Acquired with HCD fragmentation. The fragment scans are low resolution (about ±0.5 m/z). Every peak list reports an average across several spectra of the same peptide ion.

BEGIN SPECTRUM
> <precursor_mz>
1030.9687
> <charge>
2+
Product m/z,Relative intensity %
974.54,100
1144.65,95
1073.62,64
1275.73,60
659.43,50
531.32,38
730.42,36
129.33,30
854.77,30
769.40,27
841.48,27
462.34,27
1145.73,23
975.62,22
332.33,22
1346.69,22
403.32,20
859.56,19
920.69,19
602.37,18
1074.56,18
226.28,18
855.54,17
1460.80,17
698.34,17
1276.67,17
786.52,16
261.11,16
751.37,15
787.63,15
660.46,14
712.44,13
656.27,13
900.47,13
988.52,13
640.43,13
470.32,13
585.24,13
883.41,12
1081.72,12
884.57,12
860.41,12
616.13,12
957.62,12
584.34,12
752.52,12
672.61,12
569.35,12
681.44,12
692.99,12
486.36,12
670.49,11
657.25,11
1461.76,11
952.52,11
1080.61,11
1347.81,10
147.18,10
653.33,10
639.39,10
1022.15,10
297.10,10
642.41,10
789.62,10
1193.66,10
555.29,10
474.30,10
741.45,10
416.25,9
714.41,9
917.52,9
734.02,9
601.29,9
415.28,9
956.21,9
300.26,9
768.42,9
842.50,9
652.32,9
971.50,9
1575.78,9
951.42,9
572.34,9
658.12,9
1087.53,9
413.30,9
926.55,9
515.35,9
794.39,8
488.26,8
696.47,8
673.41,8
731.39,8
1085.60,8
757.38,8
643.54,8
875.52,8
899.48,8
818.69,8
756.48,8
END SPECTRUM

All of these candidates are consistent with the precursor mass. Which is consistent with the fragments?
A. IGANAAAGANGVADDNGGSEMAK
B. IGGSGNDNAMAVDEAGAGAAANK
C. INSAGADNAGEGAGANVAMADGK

Selected: B, IGGSGNDNAMAVDEAGAGAAANK.

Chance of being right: 0.99
Identified fragments: 129.33 is y1-H2O, 147.18 is y1, 261.11 is y2, 332.33 is y3, 403.32 is y4, 474.30 is y5, 486.36 is b6, 531.32 is y6, 584.34 is b7-NH3, 601.29 is b7, 602.37 is y7, 642.41 is y8-NH3, 659.43 is y8, 660.46 is y8 13C, 698.34 is b8-NH3, 712.44 is y9-H2O, 730.42 is y9, 731.39 is y9 13C, 768.42 is b9-H2O, 769.40 is b9-NH3, 786.52 is b9, 841.48 is y10-H2O, 859.56 is y10, 860.41 is y10 13C, 899.48 is b10-H2O, 900.47 is b10-NH3, 917.52 is b10 or y20^2, 971.50 is b11-NH3, 974.54 is y11, 975.62 is y11 13C, 988.52 is b11, 1022.15 is parent-H2O^2, 1073.62 is y12, 1074.56 is y12 13C, 1087.53 is b12, 1144.65 is y13, 1145.73 is y13 13C, 1275.73 is y14, 1276.67 is y14 13C, 1346.69 is y15, 1347.81 is y15 13C, 1460.80 is y16, 1461.76 is y16 13C, 1575.78 is y17